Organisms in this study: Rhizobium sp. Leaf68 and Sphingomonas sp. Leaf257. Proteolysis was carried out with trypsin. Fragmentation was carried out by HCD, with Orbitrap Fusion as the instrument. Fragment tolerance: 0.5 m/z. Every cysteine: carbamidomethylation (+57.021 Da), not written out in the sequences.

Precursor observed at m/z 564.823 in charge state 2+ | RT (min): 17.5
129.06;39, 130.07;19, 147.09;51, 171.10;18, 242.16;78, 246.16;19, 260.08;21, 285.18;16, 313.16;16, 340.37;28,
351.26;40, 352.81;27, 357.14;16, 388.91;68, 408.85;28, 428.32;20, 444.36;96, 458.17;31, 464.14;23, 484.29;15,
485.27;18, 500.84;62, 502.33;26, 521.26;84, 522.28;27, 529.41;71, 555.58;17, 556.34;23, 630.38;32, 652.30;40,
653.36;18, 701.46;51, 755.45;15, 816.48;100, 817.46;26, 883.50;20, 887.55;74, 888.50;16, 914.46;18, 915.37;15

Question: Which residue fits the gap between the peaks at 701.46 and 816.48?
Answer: Between the peaks lies a gap of 115.02, matching aspartate (D), for which the residue mass is 115.03.

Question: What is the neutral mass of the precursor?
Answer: 1127.631 Da [(m/z − 1.00728) × 2].

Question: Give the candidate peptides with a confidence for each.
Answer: AGLADAKQQVK 0.99

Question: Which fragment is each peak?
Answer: y1 (147.09); y2 (246.16); y4 (502.33); y5 (630.38); y6 (701.46); y6++ (351.26); y7 (816.48); y7++ (408.85); y8 (887.55); y8++ (444.36); y9++ (500.84); y10++ (529.41); b2 (129.06); b3 (242.16); b4 (313.16); b5 (428.32); b8 (755.45); b9 (883.50); y3-NH3 (357.14); y4-H2O (484.29); y4-NH3 (485.27); a4 (285.18); y7 13C (817.46); y8 13C (888.50)

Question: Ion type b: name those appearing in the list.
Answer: b2, b3, b4, b5, b8 and b9.

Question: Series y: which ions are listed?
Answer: y1, y2, y4, y5, y6, y7, y8, y9 and y10.

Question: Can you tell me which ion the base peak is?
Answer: m/z 816.48 is assigned as y7, that is, the last 7 residues (DAKQQVK), charge 1+.